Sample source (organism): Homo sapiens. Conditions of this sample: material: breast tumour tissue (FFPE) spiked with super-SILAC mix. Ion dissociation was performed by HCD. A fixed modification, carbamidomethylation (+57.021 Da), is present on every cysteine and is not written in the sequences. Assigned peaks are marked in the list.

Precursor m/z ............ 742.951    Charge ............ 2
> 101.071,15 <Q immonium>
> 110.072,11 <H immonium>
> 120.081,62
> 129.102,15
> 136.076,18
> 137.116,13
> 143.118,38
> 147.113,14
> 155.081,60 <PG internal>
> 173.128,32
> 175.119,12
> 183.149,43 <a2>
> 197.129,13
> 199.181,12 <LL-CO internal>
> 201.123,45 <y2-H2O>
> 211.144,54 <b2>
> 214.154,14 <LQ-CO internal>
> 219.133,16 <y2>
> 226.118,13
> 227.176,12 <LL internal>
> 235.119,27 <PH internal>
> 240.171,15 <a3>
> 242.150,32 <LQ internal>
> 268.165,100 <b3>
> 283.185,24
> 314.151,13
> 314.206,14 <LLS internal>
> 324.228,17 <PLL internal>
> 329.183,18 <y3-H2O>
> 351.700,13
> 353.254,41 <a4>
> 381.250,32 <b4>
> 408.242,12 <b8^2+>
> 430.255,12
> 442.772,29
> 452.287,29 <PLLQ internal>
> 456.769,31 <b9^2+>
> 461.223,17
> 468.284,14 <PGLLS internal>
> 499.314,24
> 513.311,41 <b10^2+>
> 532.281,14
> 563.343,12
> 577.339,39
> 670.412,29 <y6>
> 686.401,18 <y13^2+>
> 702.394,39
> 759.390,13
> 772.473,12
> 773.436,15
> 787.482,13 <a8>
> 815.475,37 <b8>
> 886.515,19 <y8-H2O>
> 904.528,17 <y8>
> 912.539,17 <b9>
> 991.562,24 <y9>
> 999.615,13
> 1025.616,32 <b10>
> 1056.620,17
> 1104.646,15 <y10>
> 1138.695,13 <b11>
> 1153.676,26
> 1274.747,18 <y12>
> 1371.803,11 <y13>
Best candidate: IPGLLSPHPLLQLS
Estimated probability: 99%
Mods: none | Chemical formula: C70H117N17O18 | Share of listed intensity explained: 63% | Backbone bonds with an ion: 11 of 13